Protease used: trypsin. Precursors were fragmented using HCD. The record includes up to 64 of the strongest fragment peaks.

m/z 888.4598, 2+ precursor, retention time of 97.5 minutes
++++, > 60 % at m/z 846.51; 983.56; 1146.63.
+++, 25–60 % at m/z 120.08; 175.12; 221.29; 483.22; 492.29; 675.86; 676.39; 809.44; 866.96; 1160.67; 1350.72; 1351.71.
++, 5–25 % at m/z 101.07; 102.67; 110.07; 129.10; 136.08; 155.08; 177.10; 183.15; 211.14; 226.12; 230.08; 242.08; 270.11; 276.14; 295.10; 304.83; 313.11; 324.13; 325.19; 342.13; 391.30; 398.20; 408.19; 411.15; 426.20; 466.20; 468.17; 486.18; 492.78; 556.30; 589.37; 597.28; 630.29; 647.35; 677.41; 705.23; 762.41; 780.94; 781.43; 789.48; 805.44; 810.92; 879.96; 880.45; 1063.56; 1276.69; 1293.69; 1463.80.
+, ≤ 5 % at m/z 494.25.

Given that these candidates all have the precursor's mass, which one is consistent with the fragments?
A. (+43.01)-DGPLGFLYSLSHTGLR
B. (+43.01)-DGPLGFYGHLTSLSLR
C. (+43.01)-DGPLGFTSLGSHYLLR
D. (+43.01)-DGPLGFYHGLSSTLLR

Answer D: (+43.01)-DGPLGFYHGLSSTLLR. Matched ions (b and y): 13 for A, 17 for B, 13 for C and 19 for D.

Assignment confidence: confident
Ions assigned:
  110.07 imm(H)
  120.08 imm(F)
  136.08 imm(Y)
  155.08 GP internal
  175.12 y1
  183.15 PL-CO internal
  211.14 PL internal
  295.10 b3-H2O
  313.11 b3
  325.19 GPLG internal
  398.20 a4
  408.19 b4-H2O
  426.20 b4
  483.22 b5
  492.29 y9²⁺
  589.37 y5
  630.29 b6
  647.35 y11²⁺
  675.86 y12²⁺
  676.39 y6
  780.94 y14²⁺
  789.48 y7
  809.44 y15²⁺
  846.51 y8
  879.96 p-NH3²⁺
  983.56 y9
  1146.63 y10
  1276.69 y11-NH3
  1293.69 y11
  1350.72 y12
  1463.80 y13